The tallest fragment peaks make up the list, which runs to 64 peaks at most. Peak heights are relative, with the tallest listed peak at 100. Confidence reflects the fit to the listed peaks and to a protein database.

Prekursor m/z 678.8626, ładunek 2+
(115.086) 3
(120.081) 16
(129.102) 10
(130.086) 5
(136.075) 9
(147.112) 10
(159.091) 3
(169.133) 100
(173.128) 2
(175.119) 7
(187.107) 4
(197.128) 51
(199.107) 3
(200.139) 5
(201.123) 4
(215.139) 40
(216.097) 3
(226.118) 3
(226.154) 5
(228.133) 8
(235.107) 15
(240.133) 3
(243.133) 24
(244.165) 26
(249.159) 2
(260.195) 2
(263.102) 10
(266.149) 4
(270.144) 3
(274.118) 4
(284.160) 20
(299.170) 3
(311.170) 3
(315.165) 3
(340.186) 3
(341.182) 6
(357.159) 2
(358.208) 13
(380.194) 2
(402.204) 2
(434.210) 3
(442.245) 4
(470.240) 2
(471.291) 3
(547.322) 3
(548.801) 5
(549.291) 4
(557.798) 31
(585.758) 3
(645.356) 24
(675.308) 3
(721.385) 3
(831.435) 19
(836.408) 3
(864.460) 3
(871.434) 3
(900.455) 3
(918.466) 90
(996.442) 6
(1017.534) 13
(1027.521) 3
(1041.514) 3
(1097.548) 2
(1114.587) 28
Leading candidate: LEPVSWSSLNPK, almost certain, 99%
PTMs: none; Chemical formula: C62H97N15O19; Monoisotopic mass: 1355.7085 Da; Precursor mass error: +1.6 ppm; Backbone bonds with an ion: 9 of 11; Species: Homo sapiens; Precursor neutral mass: 1355.711 Da; Residues whose order the peaks leave open: L1-E2
Explained peaks:
ion	m/z
y1	147.112
y2	244.165
y3	358.208
y4	471.291
y6	645.356
y7	831.435
y8	918.466
y9	1017.534
y10	1114.587
y10++	557.798
b2	243.133
b3	340.186
y1-H2O	129.102
y1-NH3	130.086
y2-H2O	226.154
y3-NH3	341.182
y8-H2O	900.455
a2	215.139
internal PV-CO	169.133
internal SL-CO	173.128
internal VS	187.107
internal PV	197.128
internal LN-CO	200.139
internal SL	201.123
internal LN	228.133
internal PVS-H2O	266.149
internal SW	274.118
internal PVS	284.160
internal SLN	315.165
internal PVSW	470.240
imm. W	159.091

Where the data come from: Sample source (organism): Homo sapiens. Recorded for this sample: material: urine; clinical group: healthy; extract: protein fraction (ultrafiltration retentate, digested); fraction: fraction 3-5; method: LC-MS/MS, Q Exactive. The experiment used HCD for fragmentation.